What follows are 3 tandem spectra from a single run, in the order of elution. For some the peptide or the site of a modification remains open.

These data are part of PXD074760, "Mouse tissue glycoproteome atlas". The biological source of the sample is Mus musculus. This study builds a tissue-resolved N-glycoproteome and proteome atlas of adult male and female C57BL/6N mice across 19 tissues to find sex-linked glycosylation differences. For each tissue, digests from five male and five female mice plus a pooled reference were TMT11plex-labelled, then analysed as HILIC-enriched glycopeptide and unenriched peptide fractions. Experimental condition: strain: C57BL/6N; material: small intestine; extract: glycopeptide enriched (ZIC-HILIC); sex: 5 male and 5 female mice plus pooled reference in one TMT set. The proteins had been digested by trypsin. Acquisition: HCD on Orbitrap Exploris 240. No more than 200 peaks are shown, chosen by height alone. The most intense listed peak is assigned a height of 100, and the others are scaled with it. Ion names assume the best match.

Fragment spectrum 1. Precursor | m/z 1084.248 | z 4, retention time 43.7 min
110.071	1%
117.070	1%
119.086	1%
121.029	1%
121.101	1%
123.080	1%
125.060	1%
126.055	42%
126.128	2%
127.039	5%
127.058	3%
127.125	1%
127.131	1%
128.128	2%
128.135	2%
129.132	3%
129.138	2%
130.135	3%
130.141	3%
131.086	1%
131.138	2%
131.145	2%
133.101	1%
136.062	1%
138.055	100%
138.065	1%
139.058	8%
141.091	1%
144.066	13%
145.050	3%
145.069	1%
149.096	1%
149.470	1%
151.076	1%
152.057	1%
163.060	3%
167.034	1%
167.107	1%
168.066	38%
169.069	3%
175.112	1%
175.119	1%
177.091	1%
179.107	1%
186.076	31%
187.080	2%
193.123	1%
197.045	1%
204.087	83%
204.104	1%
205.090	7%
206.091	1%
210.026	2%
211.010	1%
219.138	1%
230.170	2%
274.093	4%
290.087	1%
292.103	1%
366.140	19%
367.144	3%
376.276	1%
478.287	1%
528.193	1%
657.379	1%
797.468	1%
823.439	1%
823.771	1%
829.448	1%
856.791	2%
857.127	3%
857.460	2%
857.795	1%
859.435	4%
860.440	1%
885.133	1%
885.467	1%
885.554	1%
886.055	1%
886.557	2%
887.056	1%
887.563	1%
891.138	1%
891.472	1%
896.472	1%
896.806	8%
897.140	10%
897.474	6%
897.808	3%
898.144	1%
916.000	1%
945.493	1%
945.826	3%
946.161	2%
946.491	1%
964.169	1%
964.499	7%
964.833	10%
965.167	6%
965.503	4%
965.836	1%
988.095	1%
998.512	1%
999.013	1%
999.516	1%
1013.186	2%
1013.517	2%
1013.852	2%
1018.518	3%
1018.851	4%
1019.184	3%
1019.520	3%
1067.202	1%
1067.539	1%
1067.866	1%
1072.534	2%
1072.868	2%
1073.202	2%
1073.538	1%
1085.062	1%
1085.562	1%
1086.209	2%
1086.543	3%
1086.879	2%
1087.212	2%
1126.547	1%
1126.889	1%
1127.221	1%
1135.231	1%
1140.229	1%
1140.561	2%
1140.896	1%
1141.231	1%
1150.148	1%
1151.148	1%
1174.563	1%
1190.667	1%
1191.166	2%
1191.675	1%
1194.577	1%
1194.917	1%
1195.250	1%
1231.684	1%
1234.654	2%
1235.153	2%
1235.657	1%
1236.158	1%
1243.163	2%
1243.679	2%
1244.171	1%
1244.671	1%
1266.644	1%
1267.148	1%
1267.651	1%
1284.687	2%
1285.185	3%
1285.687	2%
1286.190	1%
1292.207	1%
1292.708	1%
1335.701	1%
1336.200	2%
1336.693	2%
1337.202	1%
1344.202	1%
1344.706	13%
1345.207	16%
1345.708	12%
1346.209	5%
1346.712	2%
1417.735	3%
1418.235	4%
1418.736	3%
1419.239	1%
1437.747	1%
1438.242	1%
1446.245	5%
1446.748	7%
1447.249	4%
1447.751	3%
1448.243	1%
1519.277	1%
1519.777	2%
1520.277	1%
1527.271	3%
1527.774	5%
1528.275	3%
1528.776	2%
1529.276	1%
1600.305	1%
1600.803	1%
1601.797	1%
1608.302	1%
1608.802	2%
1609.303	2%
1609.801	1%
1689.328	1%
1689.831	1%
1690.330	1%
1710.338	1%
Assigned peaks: no ion series assigned
Best match: none found

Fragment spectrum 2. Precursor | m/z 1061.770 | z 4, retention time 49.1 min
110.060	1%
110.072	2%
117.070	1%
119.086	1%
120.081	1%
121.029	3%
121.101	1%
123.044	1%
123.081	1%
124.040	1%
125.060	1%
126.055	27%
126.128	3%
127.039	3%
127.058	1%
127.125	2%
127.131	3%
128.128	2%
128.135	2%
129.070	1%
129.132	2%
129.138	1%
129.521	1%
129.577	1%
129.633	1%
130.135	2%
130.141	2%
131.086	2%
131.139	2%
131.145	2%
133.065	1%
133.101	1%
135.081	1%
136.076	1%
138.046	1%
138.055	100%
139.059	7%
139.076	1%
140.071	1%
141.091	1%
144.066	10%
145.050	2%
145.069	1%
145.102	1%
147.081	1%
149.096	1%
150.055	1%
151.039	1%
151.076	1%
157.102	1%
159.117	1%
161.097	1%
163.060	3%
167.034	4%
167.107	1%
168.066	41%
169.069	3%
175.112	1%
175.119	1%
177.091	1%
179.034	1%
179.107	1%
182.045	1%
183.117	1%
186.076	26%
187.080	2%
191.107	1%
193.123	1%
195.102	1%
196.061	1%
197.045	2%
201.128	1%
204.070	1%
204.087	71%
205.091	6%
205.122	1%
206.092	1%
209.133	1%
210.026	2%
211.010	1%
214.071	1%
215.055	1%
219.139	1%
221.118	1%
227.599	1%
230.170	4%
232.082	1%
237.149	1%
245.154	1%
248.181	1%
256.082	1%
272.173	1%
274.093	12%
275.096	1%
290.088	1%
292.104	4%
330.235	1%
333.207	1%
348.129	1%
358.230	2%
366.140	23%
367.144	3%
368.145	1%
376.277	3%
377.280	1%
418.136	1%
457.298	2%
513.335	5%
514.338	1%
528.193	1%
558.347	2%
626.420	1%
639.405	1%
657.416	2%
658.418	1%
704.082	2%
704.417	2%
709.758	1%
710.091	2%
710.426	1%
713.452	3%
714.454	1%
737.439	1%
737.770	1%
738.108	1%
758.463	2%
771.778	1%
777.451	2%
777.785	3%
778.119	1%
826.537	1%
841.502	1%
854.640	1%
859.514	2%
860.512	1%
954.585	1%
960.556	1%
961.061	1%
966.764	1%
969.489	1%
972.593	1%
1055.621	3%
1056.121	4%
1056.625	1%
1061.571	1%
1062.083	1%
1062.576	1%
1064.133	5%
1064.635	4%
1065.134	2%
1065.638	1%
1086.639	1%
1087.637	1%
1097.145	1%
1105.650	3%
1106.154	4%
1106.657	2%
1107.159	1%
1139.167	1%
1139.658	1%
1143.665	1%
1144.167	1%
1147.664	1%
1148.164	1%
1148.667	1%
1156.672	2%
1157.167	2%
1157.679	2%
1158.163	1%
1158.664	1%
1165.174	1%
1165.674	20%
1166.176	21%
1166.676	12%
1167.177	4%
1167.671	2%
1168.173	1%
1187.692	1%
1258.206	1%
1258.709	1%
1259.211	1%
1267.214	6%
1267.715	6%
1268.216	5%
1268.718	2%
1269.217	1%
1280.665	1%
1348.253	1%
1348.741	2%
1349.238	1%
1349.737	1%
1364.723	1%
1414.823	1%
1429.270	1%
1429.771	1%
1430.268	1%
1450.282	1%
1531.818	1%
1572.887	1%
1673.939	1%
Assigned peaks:
110.072 Imm-H
126.128 reporter ion
127.125 reporter ion
127.131 reporter ion
128.128 reporter ion
128.135 reporter ion
129.132 reporter ion
129.138 reporter ion
130.135 reporter ion
130.141 reporter ion
131.139 reporter ion
131.145 reporter ion
138.055 oxonium HexNAc fragment
139.059 oxonium HexNAc fragment+i
144.066 oxonium HexNAc fragment
145.069 oxonium HexNAc fragment+i
168.066 oxonium HexNAc-2H2O
169.069 oxonium HexNAc-2H2O+i
186.076 oxonium HexNAc-H2O
187.080 oxonium HexNAc-H2O+i
204.087 oxonium HexNAc
205.091 oxonium HexNAc+i
206.092 oxonium HexNAc+2i
230.170 intact tag
274.093 oxonium NeuAc-H2O
275.096 oxonium NeuAc-H2O+i
292.104 oxonium NeuAc
358.230 b1
366.140 oxonium HexHexNAc
367.144 oxonium HexHexNAc+i
368.145 oxonium HexHexNAc+2i
376.277 y1
377.280 y1+i
457.298 b2
513.335 y2
514.338 y2+i
558.347 b3
626.420 y3
657.416 b4
658.418 b4+i
709.758 Y0³⁺
710.091 Y0³⁺+i
710.426 Y0³⁺+2i
713.452 y4
714.454 y4+i
758.463 b5
777.451 Y1³⁺
777.785 Y1³⁺+i
778.119 Y1³⁺+2i
859.514 b6
860.512 b6+i
972.593 b7
1064.133 Y0²⁺
1064.635 Y0²⁺+i
1065.134 Y0²⁺+2i
1065.638 Y0²⁺+3i
1165.674 Y1²⁺
1166.176 Y1²⁺+i
1166.676 Y1²⁺+2i
1167.177 Y1²⁺+3i
1267.214 Y2²⁺
1267.715 Y2²⁺+i
1268.216 Y2²⁺+2i
1268.718 Y2²⁺+3i
Best match: [+229.1629]-QVTVTTLNTNISIHK[+229.1629] carrying about 2117 Da of N-glycan of unsettled composition
Confidence: fairly high
Alternatives: nothing close

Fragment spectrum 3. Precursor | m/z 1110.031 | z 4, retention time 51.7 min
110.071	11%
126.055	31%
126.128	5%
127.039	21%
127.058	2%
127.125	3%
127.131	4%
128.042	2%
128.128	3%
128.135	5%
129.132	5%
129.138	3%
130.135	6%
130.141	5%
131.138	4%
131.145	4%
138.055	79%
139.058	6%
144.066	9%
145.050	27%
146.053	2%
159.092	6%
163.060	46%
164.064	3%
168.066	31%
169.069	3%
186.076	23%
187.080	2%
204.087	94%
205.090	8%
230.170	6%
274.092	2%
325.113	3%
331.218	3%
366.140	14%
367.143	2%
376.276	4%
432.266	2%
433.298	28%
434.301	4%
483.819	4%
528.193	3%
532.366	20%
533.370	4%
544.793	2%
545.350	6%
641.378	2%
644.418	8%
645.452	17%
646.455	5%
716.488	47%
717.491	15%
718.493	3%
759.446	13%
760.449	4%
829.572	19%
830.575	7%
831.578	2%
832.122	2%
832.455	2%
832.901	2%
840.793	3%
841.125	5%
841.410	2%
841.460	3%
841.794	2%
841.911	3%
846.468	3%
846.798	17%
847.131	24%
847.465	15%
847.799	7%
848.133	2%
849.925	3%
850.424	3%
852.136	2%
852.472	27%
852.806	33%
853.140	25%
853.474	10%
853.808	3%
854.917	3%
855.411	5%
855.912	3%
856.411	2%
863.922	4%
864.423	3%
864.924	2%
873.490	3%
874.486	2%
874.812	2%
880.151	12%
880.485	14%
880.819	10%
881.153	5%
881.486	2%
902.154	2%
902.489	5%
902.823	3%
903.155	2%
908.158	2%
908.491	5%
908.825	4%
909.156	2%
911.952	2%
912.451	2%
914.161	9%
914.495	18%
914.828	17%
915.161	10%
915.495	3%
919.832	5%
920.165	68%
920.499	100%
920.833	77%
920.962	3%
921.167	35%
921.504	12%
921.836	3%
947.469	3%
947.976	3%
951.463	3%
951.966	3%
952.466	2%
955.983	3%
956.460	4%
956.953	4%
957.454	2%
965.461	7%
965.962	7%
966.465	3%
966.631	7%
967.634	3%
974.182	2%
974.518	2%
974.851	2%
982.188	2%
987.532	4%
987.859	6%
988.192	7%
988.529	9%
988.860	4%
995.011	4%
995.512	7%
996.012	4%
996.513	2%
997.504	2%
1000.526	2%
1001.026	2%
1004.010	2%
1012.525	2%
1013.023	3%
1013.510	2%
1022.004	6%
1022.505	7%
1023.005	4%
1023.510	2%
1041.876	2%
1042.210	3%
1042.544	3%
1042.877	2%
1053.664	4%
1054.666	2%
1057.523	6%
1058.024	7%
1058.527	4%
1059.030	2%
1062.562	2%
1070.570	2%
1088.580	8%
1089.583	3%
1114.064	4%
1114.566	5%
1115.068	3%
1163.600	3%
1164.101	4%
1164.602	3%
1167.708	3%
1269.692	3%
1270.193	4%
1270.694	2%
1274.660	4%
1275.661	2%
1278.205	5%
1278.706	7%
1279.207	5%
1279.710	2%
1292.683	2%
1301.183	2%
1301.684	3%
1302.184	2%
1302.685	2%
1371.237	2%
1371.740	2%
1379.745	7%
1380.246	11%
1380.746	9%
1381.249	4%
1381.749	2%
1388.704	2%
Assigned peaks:
110.071 Imm-H
126.128 reporter ion
127.125 reporter ion
127.131 reporter ion
128.128 reporter ion
128.135 reporter ion
129.132 reporter ion
129.138 reporter ion
130.135 reporter ion
130.141 reporter ion
131.138 reporter ion
131.145 reporter ion
138.055 oxonium HexNAc fragment
139.058 oxonium HexNAc fragment+i
144.066 oxonium HexNAc fragment
159.092 Imm-W
168.066 oxonium HexNAc-2H2O
169.069 oxonium HexNAc-2H2O+i
186.076 oxonium HexNAc-H2O
187.080 oxonium HexNAc-H2O+i
204.087 oxonium HexNAc
205.090 oxonium HexNAc+i
230.170 intact tag
274.092 oxonium NeuAc-H2O
331.218 b1
366.140 oxonium HexHexNAc
367.143 oxonium HexHexNAc+i
376.276 y1
432.266 b2
433.298 y2
434.301 y2+i
483.819 y7²⁺
528.193 oxonium Hex2HexNAc
532.366 y3
533.370 y3+i
545.350 b3
641.378 y10²⁺
644.418 b4
645.452 y4
646.455 y4+i
716.488 y5
717.491 y5+i
718.493 y5+2i
759.446 b5
760.449 b5+i
829.572 y6
830.575 y6+i
831.578 y6+2i
852.472 Y0³⁺
852.806 Y0³⁺+i
853.140 Y0³⁺+2i
853.474 Y0³⁺+3i
854.917 b13-H2O²⁺
855.411 b13-NH3²⁺
855.912 b13-NH3²⁺+i
856.411 b13-NH3²⁺+2i
863.922 b13²⁺
864.423 b13²⁺+i
864.924 b13²⁺+2i
873.490 b6
874.486 b6+i
911.952 b14-NH3²⁺
912.451 b14-NH3²⁺+i
920.165 Y1³⁺
920.499 Y1³⁺+i
920.833 Y1³⁺+2i
921.167 Y1³⁺+3i
947.469 b15-NH3²⁺
947.976 b15-NH3²⁺+i
955.983 b15²⁺
966.631 y7
967.634 y7+i
987.532 b7
1004.010 b16-NH3²⁺
1012.525 b16²⁺
1013.023 b16²⁺+i
1041.876 Y3³⁺
1042.210 Y3³⁺+i
1042.544 Y3³⁺+2i
1042.877 Y3³⁺+3i
1053.664 y8
1054.666 y8+i
1070.570 b8-H2O
1088.580 b8
1089.583 b8+i
1167.708 y9
1274.660 b9
1275.661 b9+i
1278.205 Y0²⁺
1278.706 Y0²⁺+i
1279.207 Y0²⁺+2i
1279.710 Y0²⁺+3i
1379.745 Y1²⁺
1380.246 Y1²⁺+i
1380.746 Y1²⁺+2i
1381.249 Y1²⁺+3i
1388.704 b10
Best match: [+229.1629]-TTLVDNNTWNNSHIALVGK[+229.1629] plus an N-glycan near 1882 Da; its composition is open
Confidence: fairly high
Alternatives: nothing close